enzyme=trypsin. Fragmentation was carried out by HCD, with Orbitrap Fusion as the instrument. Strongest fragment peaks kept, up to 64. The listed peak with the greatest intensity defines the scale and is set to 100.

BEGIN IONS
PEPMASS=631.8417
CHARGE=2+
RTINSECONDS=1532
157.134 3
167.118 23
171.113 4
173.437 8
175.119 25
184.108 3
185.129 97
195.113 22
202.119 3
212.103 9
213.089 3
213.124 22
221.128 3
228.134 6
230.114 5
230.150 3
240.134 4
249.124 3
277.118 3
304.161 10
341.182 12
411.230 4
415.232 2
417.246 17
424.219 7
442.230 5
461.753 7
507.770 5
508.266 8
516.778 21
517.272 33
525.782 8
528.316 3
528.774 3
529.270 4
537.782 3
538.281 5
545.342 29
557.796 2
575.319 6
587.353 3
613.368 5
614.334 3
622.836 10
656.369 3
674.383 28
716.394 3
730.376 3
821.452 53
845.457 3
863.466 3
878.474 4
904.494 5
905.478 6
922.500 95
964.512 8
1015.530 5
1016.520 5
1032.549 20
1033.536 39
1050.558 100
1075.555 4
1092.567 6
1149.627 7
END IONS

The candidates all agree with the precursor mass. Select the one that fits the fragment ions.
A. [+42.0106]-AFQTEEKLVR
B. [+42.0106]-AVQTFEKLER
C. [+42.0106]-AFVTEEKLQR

B

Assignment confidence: 0.85
Matched peaks: 175.119 y1, 185.129 a2, 195.113 b2-H2O, 202.119 internal-QT-CO, 212.103 internal-QT-H2O, 213.124 b2, 221.128 internal-TF-CO, 228.134 internal-VQ, 230.114 internal-QT, 249.124 internal-TF, 277.118 internal-FE, 304.161 y2, 341.182 b3, 411.230 y6++, 417.246 y3, 424.219 b4-H2O, 442.230 b4, 461.753 y7++, 516.778 y8-H2O++, 517.272 y8-NH3++, 525.782 y8++, 528.316 y4-NH3, 545.342 y4, 575.319 y9++, 622.836 p-H2O++, 656.369 y5-H2O, 674.383 y5, 821.452 y6, 904.494 y7-H2O, 905.478 y7-NH3, 922.500 y7, 1032.549 y8-H2O, 1033.536 y8-NH3, 1050.558 y8, 1149.627 y9